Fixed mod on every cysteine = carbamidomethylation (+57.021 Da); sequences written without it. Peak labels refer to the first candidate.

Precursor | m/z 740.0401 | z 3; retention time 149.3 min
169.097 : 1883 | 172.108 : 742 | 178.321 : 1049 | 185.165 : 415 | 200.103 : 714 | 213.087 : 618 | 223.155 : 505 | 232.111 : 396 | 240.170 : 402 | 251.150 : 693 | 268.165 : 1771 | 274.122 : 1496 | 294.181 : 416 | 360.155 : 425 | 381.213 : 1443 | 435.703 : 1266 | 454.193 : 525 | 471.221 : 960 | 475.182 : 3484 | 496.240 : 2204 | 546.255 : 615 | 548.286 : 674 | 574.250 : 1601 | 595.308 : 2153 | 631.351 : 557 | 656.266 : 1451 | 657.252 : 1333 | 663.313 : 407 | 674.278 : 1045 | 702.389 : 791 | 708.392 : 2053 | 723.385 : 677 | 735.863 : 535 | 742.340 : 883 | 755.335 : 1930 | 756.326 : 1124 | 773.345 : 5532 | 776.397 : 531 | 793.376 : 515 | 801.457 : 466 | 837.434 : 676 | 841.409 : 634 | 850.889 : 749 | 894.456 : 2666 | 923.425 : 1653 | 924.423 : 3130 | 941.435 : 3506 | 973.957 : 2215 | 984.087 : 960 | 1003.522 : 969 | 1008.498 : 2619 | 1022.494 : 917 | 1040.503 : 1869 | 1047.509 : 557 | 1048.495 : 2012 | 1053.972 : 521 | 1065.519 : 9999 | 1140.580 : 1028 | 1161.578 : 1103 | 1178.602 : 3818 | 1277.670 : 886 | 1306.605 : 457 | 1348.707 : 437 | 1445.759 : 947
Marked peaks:
m/z 294.181: y2 +FK
m/z 381.213: y3 +S
m/z 496.240: y4 +D
m/z 595.308: y5 +V
m/z 708.392: y6 +I
m/z 837.434: y7 +E
m/z 894.456: y8 +G
m/z 1008.498: y9 +N
m/z 1065.519: y10 +G
m/z 1178.602: y11 +L
m/z 1277.670: y12 +V
m/z 1348.707: y13 +A
m/z 1445.759: y14 +P
m/z 723.385: y14++
m/z 200.103: b2 +QA
m/z 674.278: b6
m/z 773.345: b7 +V
m/z 941.435: b9 +PA
m/z 1040.503: b10 +V
m/z 1047.509: y10-H2O
m/z 1048.495: y10-NH3
m/z 1161.578: y11-NH3
m/z 656.266: b6-H2O
m/z 657.252: b6-NH3
m/z 755.335: b7-H2O
m/z 756.326: b7-NH3
m/z 923.425: b9-H2O
m/z 1022.494: b10-H2O
m/z 172.108: a2
m/z 169.097: int. AP
m/z 213.087: int. PD
m/z 268.165: int. VPA
m/z 360.155: int. PDF
m/z 475.182: int. PDFD
m/z 574.250: int. PDFDV
Ranking:
- QAPDFDVPAVLGNGEIVDSFK: high, 99%
Modified residues: none; Chemical formula: C100H152N24O33; Error: +1.4 ppm; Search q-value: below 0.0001; Neutral mass: 2217.098 Da; Stretches of unproven order: Q1-A2, P3-D6, F20-K21

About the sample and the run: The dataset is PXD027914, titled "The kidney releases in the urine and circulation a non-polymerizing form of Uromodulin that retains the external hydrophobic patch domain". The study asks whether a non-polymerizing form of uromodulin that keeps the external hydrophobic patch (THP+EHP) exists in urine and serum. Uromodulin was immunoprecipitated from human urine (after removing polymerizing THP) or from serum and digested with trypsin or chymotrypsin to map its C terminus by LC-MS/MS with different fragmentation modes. Sample details: organism: Homo sapiens; method: Orbitrap Fusion Lumos, trypsin digest, EThcD. The proteins had been digested by trypsin. Precursor fragmentation: HCD.